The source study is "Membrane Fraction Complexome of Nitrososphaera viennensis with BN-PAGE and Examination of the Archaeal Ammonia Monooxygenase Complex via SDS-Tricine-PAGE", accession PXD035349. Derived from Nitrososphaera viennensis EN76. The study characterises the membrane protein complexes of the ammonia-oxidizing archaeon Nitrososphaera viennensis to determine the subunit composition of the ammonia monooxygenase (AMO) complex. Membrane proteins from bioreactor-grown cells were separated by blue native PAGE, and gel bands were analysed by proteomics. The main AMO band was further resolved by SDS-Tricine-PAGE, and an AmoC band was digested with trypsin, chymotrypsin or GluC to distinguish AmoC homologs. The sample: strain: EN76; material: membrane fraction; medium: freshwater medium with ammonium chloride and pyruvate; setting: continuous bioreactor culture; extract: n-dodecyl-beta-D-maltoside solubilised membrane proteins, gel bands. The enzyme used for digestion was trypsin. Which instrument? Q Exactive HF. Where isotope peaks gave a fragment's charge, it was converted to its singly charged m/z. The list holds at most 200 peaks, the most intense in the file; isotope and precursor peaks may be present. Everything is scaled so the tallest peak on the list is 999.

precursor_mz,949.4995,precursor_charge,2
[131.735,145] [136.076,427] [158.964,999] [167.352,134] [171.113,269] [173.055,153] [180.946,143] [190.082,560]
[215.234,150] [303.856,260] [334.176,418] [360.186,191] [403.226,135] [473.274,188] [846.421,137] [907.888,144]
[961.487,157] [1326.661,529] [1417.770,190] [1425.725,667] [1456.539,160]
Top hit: IGYFPNINHAQAVIGLGN (90%)
Mods: none
Formula: C87H132N24O24
Mass error: -0.1 ppm
Share of listed intensity explained: 55%
Bonds covered: 6 of 17
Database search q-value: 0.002
Protein: ABC uptake transporter, substrate-binding protein (NVIE_024150, A0A060HND3)
Taxon: Nitrososphaera viennensis
Residues the ladder does not order: I1-G2, F4-A12, G15-L16, G17-N18
Fragment annotation: 1425.725 b13, 190.082 y2, 1326.661 b12, 136.076 Y immonium, 334.176 b3, 171.113 b2, 360.186 y4, 473.274 y5, 173.055 y2-NH3